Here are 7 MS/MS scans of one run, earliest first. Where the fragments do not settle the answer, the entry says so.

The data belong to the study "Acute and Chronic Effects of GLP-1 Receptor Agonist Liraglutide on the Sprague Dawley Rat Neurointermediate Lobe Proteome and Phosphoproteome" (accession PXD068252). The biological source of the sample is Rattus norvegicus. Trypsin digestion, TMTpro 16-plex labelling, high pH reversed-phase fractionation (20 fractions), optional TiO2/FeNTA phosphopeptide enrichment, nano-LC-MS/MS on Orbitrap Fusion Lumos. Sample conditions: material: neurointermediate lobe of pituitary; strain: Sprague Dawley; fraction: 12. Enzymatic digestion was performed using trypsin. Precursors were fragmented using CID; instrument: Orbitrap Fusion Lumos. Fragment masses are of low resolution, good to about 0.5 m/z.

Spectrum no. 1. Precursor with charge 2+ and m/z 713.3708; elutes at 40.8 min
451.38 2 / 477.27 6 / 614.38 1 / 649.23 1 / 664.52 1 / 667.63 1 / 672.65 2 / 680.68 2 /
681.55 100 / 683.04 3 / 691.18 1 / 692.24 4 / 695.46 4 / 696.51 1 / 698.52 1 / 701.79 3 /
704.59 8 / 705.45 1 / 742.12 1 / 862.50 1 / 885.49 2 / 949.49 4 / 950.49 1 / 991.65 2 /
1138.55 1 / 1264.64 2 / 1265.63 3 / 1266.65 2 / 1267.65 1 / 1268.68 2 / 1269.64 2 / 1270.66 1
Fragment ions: {"704.59": "prec-H2O++"}
Putative peptide: (tmtpro)-NLSNEEM(ox)IR
How sure: fairly high, 90%
Elemental formula: C52[13C]7H101N15[15N]2O21S
Precursor error: +1.1 ppm
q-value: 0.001

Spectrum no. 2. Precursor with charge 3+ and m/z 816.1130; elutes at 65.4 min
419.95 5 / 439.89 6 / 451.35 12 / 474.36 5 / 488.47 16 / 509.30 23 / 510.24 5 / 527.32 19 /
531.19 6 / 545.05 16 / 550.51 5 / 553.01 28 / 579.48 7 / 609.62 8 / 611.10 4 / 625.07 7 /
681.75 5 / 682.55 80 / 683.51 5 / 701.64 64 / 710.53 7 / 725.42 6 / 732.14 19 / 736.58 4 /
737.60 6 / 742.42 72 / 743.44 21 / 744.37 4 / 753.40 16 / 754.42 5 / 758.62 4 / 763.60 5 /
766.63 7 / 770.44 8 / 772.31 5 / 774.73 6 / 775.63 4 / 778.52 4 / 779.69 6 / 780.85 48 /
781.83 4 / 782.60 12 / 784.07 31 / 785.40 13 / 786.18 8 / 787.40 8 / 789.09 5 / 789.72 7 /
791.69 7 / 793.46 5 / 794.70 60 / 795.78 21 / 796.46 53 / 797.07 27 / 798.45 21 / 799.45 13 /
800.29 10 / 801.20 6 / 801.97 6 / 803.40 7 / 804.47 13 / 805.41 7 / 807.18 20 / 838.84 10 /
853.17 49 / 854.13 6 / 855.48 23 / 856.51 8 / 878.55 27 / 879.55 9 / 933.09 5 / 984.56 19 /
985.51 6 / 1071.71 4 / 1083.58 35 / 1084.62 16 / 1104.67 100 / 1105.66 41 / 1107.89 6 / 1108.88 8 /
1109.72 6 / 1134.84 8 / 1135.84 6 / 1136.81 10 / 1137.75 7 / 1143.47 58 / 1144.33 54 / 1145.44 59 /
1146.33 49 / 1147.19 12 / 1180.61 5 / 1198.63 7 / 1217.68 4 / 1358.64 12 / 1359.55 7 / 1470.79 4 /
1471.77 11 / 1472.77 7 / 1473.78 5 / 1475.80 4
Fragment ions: {"742.42": "y7", "984.56": "y9 +EI", "1083.58": "y10 +V", "1198.63": "y11 +D", "1358.64": "y12 +C(cam)", "1471.77": "y13 +L", "736.58": "y13++", "737.60": "b1 +(tmtpro)-K(tmtpro)", "838.84": "b2 +T", "488.47": "b3++ +H", "545.05": "b4++ +L", "682.55": "b6++ +C(cam)D", "732.14": "b7++ +V", "796.46": "b8++ +E", "853.17": "b9++ +I", "1136.81": "b15++", "855.48": "y8 or y15++", "743.44": "y7 13C", "985.51": "y9 13C", "1084.62": "y10 13C", "1359.55": "y12 13C", "1472.77": "y13 13C"}
Putative peptide: (tmtpro)-K(tmtpro)THLC(cam)DVEIPGQGPMR
How sure: high, 99%
Elemental formula: C93[13C]14H178N26[15N]4O30S2
Precursor error: +2.2 ppm
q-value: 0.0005

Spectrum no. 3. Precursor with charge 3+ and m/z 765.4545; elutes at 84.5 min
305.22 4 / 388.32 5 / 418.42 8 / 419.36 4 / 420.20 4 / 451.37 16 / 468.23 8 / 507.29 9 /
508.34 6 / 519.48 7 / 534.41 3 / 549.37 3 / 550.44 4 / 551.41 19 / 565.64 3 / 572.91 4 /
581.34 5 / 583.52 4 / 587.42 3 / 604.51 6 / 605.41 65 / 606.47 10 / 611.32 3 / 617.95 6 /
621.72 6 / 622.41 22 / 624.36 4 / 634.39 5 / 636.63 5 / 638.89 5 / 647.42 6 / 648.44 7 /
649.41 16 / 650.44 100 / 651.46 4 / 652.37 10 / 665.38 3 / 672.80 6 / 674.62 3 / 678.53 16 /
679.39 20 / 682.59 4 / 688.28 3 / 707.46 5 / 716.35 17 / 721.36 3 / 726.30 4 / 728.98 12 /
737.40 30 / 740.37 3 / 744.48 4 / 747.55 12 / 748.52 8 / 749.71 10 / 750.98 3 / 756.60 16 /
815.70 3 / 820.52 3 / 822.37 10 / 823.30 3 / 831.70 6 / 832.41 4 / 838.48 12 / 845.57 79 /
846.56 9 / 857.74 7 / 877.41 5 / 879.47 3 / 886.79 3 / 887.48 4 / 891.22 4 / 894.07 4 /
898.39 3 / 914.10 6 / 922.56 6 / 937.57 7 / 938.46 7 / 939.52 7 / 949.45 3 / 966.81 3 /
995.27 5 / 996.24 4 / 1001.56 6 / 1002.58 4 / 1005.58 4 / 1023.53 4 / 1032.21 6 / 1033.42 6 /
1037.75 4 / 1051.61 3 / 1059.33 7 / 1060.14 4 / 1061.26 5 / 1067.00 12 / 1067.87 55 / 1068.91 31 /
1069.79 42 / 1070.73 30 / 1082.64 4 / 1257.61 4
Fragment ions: {"451.37": "y1 +K(tmtpro)", "605.41": "y3 +PG", "1037.75": "y4 +K(tmtpro)", "728.98": "y7++ +YQQ", "822.37": "y8++ +W", "468.23": "b1 +(tmtpro)-Y", "581.34": "b2 +I", "652.37": "b3 +A", "838.48": "b4 +W", "1001.56": "b5 +Y", "1257.61": "b7 +QQ", "845.57": "b8++ +K(tmtpro)", "820.52": "b4-H2O", "624.36": "a3", "606.47": "y3 13C", "1002.58": "b5 13C"}
Putative peptide: (tmtpro)-YIAWYQQK(tmtpro)PGK(tmtpro)
How sure: medium, 65%
Other possibilities: (tmtpro)-YLAWYQQK(tmtpro)PGK(tmtpro) (very low, 35%)
I/L variants: identical fragment masses.

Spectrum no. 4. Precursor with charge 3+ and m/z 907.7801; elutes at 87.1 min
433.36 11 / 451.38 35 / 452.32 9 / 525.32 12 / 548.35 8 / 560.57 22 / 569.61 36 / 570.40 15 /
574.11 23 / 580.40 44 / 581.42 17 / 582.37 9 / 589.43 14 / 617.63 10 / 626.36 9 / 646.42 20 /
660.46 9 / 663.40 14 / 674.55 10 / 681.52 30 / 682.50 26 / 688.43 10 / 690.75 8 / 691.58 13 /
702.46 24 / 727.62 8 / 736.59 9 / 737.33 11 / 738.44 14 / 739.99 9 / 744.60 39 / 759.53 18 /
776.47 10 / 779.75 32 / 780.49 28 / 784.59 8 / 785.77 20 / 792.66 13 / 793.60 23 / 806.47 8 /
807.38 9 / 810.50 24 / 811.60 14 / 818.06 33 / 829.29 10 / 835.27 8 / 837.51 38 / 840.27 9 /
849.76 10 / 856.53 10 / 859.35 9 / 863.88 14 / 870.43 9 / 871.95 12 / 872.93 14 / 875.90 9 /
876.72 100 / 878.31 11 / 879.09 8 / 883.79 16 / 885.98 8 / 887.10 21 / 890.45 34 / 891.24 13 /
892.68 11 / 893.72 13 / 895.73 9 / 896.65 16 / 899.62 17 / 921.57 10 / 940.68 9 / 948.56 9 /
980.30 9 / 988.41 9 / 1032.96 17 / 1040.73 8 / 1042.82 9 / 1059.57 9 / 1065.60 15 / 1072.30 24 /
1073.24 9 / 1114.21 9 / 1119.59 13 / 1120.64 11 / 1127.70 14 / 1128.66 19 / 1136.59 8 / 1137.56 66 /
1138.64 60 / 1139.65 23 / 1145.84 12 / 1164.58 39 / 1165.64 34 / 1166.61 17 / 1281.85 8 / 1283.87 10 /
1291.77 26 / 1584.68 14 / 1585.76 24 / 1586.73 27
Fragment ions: {"451.38": "y1 +K(tmtpro)", "681.52": "y3 +TE", "810.50": "y4 +E", "1040.73": "y6 +TE", "1137.56": "y7 +P", "569.61": "y7++", "779.75": "y10++ +C(cam)M(ox)L", "433.36": "b1 +(tmtpro)-Q", "806.47": "b4 +FPE", "1065.60": "b7 +DGS", "1164.58": "b8 +V", "736.59": "b10++ +C(cam)M(ox)", "1584.68": "b11 +L", "1119.59": "y7-H2O", "580.40": "y2 or b2", "921.57": "b5 or y5-H2O", "452.32": "y1 13C", "811.60": "y4 13C", "1165.64": "b8 13C"}
Putative peptide: (tmtpro)-QFPEDGSVC(cam)M(ox)LPTEETEK(tmtpro)
How sure: high, 99%
Elemental formula: C104[13C]14H187N23[15N]4O41S2
Precursor error: +0.5 ppm
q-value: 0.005

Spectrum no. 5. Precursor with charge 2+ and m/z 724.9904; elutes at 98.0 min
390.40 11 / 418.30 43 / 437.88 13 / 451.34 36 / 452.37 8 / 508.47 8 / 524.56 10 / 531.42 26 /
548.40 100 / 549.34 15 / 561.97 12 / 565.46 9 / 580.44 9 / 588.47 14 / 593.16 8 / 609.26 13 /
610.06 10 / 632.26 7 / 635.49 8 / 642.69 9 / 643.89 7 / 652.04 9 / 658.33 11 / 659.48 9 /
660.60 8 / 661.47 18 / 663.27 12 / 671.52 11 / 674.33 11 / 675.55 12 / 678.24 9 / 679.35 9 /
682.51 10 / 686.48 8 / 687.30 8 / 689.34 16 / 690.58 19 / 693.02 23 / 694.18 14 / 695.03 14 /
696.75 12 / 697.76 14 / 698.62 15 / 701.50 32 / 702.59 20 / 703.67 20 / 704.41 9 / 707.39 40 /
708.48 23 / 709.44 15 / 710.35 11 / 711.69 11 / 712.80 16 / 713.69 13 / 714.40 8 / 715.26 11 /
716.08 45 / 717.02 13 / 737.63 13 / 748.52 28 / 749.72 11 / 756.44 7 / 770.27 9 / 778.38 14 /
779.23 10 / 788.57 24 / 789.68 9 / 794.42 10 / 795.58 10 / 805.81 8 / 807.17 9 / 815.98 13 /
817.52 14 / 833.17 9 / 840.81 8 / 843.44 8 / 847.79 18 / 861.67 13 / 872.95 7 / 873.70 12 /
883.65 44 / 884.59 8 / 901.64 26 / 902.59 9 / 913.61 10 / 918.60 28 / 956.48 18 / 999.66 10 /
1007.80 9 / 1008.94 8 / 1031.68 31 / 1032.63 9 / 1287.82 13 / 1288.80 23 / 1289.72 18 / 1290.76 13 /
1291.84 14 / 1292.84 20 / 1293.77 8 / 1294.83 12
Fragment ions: {"451.34": "y1 +K(tmtpro)", "548.40": "y2 +P", "661.47": "y3 +L", "748.52": "y4 +S", "861.67": "y5 +I", "918.60": "y6 +G", "1031.68": "y7 +I", "418.30": "b1 +(tmtpro)-L", "531.42": "b2 +I", "588.47": "b3 +G", "701.50": "b4 +I", "788.57": "b5 +S", "901.64": "b6 +L", "843.44": "y5-H2O", "883.65": "b6-H2O", "390.40": "a1", "716.08": "prec-H2O++", "452.37": "y1 13C", "549.34": "y2 13C", "749.72": "y4 13C", "789.68": "b5 13C", "884.59": "b6-H2O 13C", "902.59": "b6 13C", "1032.63": "y7 13C"}
Putative peptide: (tmtpro)-LIGISLPK(tmtpro)
How sure: high, 99%
Elemental formula: C56[13C]14H123N11[15N]4O16
Precursor error: +2.7 ppm
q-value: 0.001

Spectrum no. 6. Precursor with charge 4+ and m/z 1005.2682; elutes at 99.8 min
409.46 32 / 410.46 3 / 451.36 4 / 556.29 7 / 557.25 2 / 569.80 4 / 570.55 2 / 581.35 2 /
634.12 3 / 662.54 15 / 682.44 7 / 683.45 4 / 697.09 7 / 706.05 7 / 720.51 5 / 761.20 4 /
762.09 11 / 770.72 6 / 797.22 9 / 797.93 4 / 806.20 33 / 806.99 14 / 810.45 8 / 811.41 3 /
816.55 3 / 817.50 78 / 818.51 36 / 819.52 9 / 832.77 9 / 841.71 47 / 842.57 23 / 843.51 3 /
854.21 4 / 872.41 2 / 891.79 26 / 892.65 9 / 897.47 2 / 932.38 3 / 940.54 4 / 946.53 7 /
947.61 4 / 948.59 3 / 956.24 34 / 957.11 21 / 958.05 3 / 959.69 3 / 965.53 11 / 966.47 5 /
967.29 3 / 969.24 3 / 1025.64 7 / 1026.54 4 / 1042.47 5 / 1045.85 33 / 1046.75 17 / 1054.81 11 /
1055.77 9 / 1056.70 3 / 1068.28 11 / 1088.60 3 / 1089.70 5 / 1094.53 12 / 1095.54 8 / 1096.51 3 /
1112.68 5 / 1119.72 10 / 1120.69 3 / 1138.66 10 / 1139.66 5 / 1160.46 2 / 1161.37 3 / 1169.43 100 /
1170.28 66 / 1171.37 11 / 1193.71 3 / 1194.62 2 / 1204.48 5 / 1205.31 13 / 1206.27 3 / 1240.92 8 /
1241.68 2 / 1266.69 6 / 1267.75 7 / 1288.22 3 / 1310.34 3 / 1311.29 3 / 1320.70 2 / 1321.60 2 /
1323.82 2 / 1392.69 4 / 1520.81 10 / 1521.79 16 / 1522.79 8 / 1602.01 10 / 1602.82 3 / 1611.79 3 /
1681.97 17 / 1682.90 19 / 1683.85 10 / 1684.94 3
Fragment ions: {"451.36": "y1 +K(tmtpro)", "720.51": "y4 +PGD", "817.50": "y5 +P", "409.46": "y5++", "946.53": "y6 +E", "1088.60": "y8 +AA", "891.79": "y15++", "956.24": "y16++ +E", "1169.43": "y20++", "682.44": "b3 +(tmtpro)-DYV", "810.45": "b4 +Q", "897.47": "b5 +S", "1025.64": "b6 +Q", "1138.66": "b7 +L", "1266.69": "b8 +Q", "1323.82": "b9 +G", "662.54": "b9++", "806.20": "b12++ +SEA", "1681.97": "b13 +A", "841.71": "b13++", "1054.81": "b17++", "1392.69": "b10-H2O", "1521.79": "b11-H2O", "1045.85": "b17-H2O++", "683.45": "b3 13C", "811.41": "b4 13C", "818.51": "y5 13C", "947.61": "y6 13C", "1026.54": "b6 13C", "1139.66": "b7 13C", "1682.90": "b13 13C"}
Putative peptide: (tmtpro)-DYVQSQLQGSEAAPETVEPSEAPVLAAEPPGDK(tmtpro)
How sure: high, 99%
Elemental formula: C163[13C]14H279N39[15N]4O62
Precursor error: +2.1 ppm
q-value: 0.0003

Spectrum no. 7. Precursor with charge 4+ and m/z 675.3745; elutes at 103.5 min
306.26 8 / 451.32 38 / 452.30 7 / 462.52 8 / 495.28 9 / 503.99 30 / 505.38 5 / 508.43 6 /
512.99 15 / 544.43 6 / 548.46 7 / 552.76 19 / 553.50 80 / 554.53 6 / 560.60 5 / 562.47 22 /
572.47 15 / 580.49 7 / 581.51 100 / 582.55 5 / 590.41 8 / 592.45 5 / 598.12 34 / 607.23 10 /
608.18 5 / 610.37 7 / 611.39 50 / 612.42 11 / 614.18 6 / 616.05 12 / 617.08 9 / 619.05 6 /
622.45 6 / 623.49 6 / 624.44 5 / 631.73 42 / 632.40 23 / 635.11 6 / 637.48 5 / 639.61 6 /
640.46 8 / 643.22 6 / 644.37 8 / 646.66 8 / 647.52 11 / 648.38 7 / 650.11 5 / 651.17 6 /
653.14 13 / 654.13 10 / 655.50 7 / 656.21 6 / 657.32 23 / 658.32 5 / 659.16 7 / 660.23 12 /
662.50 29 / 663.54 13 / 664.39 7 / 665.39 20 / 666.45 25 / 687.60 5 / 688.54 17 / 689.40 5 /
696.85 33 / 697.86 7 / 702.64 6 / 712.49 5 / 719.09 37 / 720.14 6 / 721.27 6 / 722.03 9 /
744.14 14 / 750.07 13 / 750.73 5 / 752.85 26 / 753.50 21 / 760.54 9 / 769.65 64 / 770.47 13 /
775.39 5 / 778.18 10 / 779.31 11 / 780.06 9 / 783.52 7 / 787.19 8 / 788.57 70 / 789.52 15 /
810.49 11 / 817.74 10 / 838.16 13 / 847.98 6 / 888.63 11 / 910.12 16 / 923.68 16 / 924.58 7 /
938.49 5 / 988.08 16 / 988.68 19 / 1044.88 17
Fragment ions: {"451.32": "y1 +K(tmtpro)", "611.39": "y2 +C(cam)", "581.51": "y7++", "688.54": "y9++ +LT", "752.85": "y10++ +E", "788.57": "y11++ +A", "838.16": "y12++ +V", "888.63": "y13++ +T", "590.41": "b3 +(tmtpro)-LAT", "753.50": "b4 +Y", "810.49": "b5 +G", "923.68": "b6 +I", "598.12": "b9++ +TVA", "662.50": "b10++ +E", "719.09": "b11++ +L", "769.65": "b12++ +T", "988.08": "b16++", "1044.88": "b17++ +L", "562.47": "a3 or b8++", "452.30": "y1 13C", "612.42": "y2 13C", "924.58": "b6 13C"}
Putative peptide: (tmtpro)-LATYGITVAELTGDHQLC(cam)K(tmtpro)
How sure: high, 99%
Elemental formula: C107[13C]14H198N26[15N]4O36S
Precursor error: +1.2 ppm
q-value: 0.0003